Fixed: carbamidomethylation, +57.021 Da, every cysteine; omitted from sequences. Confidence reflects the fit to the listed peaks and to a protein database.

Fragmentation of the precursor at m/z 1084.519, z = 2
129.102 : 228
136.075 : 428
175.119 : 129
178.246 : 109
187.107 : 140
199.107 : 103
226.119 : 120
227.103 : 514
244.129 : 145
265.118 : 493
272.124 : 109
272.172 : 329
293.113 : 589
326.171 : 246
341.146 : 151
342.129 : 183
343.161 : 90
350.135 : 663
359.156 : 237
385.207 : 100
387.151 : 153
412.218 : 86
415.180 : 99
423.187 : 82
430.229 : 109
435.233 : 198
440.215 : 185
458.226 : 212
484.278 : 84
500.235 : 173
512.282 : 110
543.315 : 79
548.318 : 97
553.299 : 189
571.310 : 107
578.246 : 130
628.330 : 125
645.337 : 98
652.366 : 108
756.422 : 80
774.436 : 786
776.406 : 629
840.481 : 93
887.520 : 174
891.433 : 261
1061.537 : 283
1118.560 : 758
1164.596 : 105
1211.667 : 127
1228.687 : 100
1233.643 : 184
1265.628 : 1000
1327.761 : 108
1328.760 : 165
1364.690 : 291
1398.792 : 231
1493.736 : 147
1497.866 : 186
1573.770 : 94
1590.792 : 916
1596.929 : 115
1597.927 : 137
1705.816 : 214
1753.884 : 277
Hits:
- YEGIDPEVFGGIDNNLYPR, probability 0.99
Mods: none
Monoisotopic mass: 2167.0222 Da
Bond coverage: 15 of 18
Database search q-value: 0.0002
Measured neutral mass: 2167.023 Da
Residues whose order the peaks leave open: Y1-E2, G11-I12
Interpreted peaks:
y_1: 175.119
y_2: 272.172
y_3: 435.233
y_4: 548.318
y_6: 776.406
y_7: 891.433
y_9: 1061.537
y_10: 1118.560
y_11: 1265.628
y_12: 1364.690
y_13: 1493.736
y_14: 1590.792
y_15: 1705.816
b_2: 293.113
b_3: 350.135
b_5: 578.246
y_5-NH3: 645.337
y_14-NH3: 1573.770
a_2: 265.118
int. PE-CO: 199.107
int. PE: 227.103
int. IDP: 326.171
int. DPE: 342.129
int. IDN: 343.161
int. EGID: 415.180
immonium Y: 136.075

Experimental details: Sample species: Prevotella intermedia ATCC 25611 = DSM 20706. Recorded for this sample: strain: ATCC 25611; medium: brain-heart infusion and tryptic soy broth with hemin, vitamin K and cysteine; time: 24 h growth. Digestion protease: trypsin. The instrument used was Orbitrap Fusion Lumos.